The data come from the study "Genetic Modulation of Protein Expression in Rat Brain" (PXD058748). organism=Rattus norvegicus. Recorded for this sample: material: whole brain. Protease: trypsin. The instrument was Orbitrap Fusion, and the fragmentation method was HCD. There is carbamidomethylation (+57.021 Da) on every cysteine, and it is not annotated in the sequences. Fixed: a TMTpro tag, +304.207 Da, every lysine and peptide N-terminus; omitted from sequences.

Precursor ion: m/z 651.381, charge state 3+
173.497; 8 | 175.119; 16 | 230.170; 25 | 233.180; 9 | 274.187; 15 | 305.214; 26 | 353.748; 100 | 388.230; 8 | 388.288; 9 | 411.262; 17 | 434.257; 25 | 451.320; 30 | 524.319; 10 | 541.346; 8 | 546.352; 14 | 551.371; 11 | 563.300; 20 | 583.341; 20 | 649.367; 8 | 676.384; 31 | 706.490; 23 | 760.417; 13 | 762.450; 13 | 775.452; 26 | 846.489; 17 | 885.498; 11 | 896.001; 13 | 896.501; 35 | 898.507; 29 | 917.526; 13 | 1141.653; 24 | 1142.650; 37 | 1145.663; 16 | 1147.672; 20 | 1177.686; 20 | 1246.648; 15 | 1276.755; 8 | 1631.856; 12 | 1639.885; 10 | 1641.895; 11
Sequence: EELVAAVDDVRK 0.99
Modifications: only the fixed ones
Elemental formula: C73[13C]14H148N18[15N]4O27
Theoretical neutral mass: 1951.1235 Da
Backbone bonds with an ion: 9 of 11
Precursor neutral mass: 1951.121 Da
Order not shown by the fragments: V7-D8, V10-R11
Matched peaks:
173.497; 8 none | 175.119; 16 none | 230.170; 25 none | 233.180; 9 none | 274.187; 15 none | 305.214; 26 whole tag | 353.748; 100 y3²⁺ | 388.230; 8 none | 388.288; 9 none | 411.262; 17 y4²⁺ | 434.257; 25 b1 | 451.320; 30 y1 | 524.319; 10 none | 541.346; 8 none | 546.352; 14 none | 551.371; 11 none | 563.300; 20 b2 | 583.341; 20 none | 649.367; 8 none | 676.384; 31 b3 | 706.490; 23 y3 | 760.417; 13 none | 762.450; 13 none | 775.452; 26 b4 | 846.489; 17 b5 | 885.498; 11 none | 896.001; 13 none | 896.501; 35 none | 898.507; 29 none | 917.526; 13 b6 | 1141.653; 24 none | 1142.650; 37 none | 1145.663; 16 none | 1147.672; 20 none | 1177.686; 20 y8 | 1246.648; 15 b9 | 1276.755; 8 y9 | 1631.856; 12 none | 1639.885; 10 none | 1641.895; 11 none